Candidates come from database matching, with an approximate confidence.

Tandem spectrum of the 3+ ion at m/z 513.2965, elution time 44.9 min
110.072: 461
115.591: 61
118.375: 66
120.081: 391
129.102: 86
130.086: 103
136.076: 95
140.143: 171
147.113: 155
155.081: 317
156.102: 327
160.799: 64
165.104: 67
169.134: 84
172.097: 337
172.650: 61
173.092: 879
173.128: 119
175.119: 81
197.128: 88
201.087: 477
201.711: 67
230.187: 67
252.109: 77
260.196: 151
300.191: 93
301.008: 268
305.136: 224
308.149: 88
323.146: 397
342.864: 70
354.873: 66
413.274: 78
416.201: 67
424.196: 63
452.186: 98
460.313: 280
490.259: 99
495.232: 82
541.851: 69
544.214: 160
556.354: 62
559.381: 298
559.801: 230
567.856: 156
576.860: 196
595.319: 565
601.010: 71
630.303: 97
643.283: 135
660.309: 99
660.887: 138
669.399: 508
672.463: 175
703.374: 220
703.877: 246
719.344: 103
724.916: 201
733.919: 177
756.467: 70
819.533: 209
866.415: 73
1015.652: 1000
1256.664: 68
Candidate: AEANHPVFLVK[Lactyl]LK
Estimated probability: 90%
Alternative assignments: none in contention
PTMs: lactylation on K11 | Backbone bonds with an ion: 10 of 12 | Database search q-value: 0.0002 | Measured neutral mass: 1536.868 Da | Residues the ladder does not order: A3-N4, P6-V7
Matched peaks: imm. H 110.07 | imm. F 120.08 | y1-H2O+ 129.10 | y1-NH3+ 130.09 | y1+ 147.11 | PV-CO internal 169.13 | a2+ 173.09 | PV internal 197.13 | b2+ 201.09 | NH internal 252.11 | y2+ 260.20 | VK[Lactyl] internal 300.19 | ANH internal 323.15 | LVK[Lactyl] internal 413.27 | EANH internal 452.19 | y3+ 460.31 | y4+ 559.38 | y9++ 576.86 | y11-NH3++ 660.89 | y11++ 669.40 | y5+ 672.46 | b7+ 719.34 | y12-H2O++ 724.92 | y12++ 733.92 | PVFLVK[Lactyl] internal 756.47 | y6+ 819.53 | b8+ 866.42 | y8+ 1015.65

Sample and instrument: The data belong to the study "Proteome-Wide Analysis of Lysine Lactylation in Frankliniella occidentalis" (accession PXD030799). Source organism: Frankliniella sp. BIOUG14947-G11. Sample details: material: whole insect; extract: anti-lactyllysine immunoaffinity enrichment. Digestion: trypsin. MS2 spectra: HCD, acquired on Q Exactive HF.